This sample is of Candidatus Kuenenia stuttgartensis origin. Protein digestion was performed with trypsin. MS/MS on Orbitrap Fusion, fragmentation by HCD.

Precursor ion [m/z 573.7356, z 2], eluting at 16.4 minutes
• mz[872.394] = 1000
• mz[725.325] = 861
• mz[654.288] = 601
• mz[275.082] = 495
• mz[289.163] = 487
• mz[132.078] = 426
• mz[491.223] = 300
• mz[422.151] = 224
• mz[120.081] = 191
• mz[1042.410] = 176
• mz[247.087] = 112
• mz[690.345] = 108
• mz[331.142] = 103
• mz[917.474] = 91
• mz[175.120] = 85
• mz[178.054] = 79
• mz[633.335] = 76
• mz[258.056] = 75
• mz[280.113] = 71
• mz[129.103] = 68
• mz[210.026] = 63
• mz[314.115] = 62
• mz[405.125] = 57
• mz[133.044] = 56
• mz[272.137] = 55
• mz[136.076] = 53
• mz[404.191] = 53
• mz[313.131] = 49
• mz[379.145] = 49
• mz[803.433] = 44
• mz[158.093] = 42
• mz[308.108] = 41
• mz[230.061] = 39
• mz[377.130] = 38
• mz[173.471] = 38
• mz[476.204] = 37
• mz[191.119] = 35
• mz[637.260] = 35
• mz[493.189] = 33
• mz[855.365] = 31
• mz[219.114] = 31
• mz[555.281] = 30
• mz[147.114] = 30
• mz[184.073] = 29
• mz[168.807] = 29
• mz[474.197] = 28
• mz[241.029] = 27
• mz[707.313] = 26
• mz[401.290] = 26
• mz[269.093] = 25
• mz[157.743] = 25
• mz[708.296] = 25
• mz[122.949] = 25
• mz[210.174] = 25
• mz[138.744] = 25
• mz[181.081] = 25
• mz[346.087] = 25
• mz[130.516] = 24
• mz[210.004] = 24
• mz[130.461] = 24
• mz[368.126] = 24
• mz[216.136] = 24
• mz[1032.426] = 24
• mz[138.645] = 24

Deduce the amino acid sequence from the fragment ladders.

Taking the precursor at m/z 573.7356 with its charge of 2+, we get a neutral mass of 1145.457 Da.

y ladder, starting at 19.018 for water plus a proton, read from the C-terminus:
y1 175.120: +156.102 = R
y2 289.163: +114.043 = N
y3 404.191: +115.028 = D
y4 491.223: +87.032 = S
y5 654.288: +163.065 = Y
y6 725.325: +71.037 = A
y7 872.394: +147.069 = F
y8 1032.426: +160.032 = C(+57.02)
Remaining mass between the last y ion and MH+: 114.04 = N

For the b series, read from the N-terminus and start from a proton (1.007):
b2 275.082: +274.075 = a gap that fits C(+57.02) + N (order open)
b3 422.151: +147.069 = F
b4 493.189: +71.038 = A

So the match is NC[Carbamidomethyl]FAYSDNR, and its mass works out to 1145.456 Da.

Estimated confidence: 99%
Fragment matches: 120.081 imm F, 133.044 imm C(cam), 136.076 imm Y, 158.093 y1-NH3, 175.120 y1, 191.119 FA-CO internal, 219.114 FA internal, 247.087 a2, 258.056 b2-NH3, 272.137 y2-NH3, 275.082 b2, 280.113 C[Carbamidomethyl]F-CO internal, 289.163 y2, 308.108 C[Carbamidomethyl]F internal, 379.145 C[Carbamidomethyl]FA internal, 404.191 y3, 405.125 b3-NH3, 422.151 b3, 474.197 y4-NH3, 491.223 y4, 493.189 b4, 637.260 y5-NH3, 654.288 y5, 707.313 y6-H2O, 708.296 y6-NH3, 725.325 y6, 855.365 y7-NH3, 872.394 y7, 1032.426 y8